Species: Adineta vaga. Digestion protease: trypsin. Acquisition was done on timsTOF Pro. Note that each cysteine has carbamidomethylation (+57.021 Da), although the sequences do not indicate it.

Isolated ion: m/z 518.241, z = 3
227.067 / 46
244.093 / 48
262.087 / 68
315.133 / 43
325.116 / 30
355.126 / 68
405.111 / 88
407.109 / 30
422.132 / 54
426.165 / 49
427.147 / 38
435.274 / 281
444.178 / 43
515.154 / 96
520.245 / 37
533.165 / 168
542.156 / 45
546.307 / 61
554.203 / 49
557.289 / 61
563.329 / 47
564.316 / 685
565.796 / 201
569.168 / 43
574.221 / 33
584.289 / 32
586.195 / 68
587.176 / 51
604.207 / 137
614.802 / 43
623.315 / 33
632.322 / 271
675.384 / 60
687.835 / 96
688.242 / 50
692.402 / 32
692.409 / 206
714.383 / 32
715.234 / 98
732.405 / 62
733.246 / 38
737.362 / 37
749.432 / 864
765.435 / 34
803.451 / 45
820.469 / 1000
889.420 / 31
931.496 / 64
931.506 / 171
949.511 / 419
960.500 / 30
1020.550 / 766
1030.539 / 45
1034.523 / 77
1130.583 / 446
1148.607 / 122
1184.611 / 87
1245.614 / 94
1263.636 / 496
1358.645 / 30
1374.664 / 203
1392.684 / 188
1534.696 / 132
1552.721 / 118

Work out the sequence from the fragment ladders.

The precursor's neutral mass is 1551.701 Da, given m/z 518.241 and charge 3+.

y ions read from the C-terminal end; the starting point is water plus a proton (19.018):
y? 435.274: +416.256 = a gap (residues unknown)
y? 564.316: +129.042 = E
y? 692.409: +128.093 = K
y? 749.432: +57.023 = G
y? 820.469: +71.037 = A
y? 949.511: +129.042 = E
y? 1020.550: +71.039 = A
y? 1148.607: +128.057 = Q
y? 1263.636: +115.029 = D
y? 1392.684: +129.048 = E
MH+ exceeds the last y ion by 160.02, corresponding to C(+57.02)

Beginning at a proton (1.007), read the b ions from the N-terminus:
b? 405.111: +404.104 = a gap (residues unknown)
b? 533.165: +128.054 = Q
b? 604.207: +71.042 = A
b? 733.246: +129.039 = E

Partial sequence: CEDQAEAGKE[gap 416.256].

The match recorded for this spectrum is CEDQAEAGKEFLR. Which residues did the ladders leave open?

FLR accounts for the 416.256 gap (calc. 416.254).
Total: 1551.699 Da calculated, 1551.701 Da from the precursor.

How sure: confident
Ion assignments:
  244.093 internal DQ
  262.087 a2
  315.133 internal DQA
  405.111 b3
  435.274 y3
  515.154 b4-H2O
  533.165 b4
  546.307 y4-H2O
  564.316 y4
  586.195 b5-H2O
  587.176 b5-NH3
  604.207 b5
  623.315 y11-H2O^2
  632.322 y11^2
  675.384 y5-NH3
  687.835 y12-H2O^2
  692.409 y5
  715.234 b6-H2O
  732.405 y6-NH3
  733.246 b6
  749.432 y6
  803.451 y7-NH3
  820.469 y7
  931.496 y8-H2O
  949.511 y8
  1020.550 y9
  1148.607 y10
  1245.614 y11-H2O
  1263.636 y11
  1374.664 y12-H2O
  1392.684 y12